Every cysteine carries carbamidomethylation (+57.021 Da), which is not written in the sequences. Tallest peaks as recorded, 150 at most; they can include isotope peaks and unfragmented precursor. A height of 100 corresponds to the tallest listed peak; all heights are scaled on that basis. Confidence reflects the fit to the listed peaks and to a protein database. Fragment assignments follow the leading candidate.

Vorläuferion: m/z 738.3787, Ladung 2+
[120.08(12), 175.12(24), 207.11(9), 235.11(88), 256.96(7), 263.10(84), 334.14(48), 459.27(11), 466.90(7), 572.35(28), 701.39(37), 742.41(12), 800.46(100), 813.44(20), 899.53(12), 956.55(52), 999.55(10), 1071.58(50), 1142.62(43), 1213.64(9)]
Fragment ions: [(175.12, "y(1) +R"), (459.27, "y(4) +ANV"), (572.35, "y(5) +I"), (701.39, "y(6) +E"), (800.46, "y(7) +V"), (899.53, "y(8) +V"), (956.55, "y(9) +G"), (1071.58, "y(10) +D"), (1142.62, "y(11) +A"), (1213.64, "y(12) +A"), (263.10, "b(2) +DF"), (334.14, "b(3) +A"), (235.11, "a(2)"), (120.08, "immonium F")]
Likeliest peptide: DFAADGVVEIANVR
Chance of being right: 99%
Competing matches: n/a
Mods: none; Monoisotopic mass: 1474.7416 Da; Mass error: +0.8 ppm; Bonds covered: 10 of 13

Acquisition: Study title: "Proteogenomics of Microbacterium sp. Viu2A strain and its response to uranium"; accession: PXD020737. organism=Microbacterium sp. Shotgun proteomics of the bacterium Microbacterium sp. Viu2A exposed to 10 µM uranyl nitrate versus an unexposed control. Cells were sampled 30 min, 4 h and 24 h after exposure, and proteins were identified against a database derived from the strain's complete genome. Proteins separated briefly by SDS-PAGE, excised as polyacrylamide bands, trypsin-digested; peptides analysed by nanoLC-MS/MS on a Q Exactive HF with a 180-min gradient. The sample: strain: Viu2A. The protein sample was treated with trypsin for digestion. Measured on Q Exactive HF.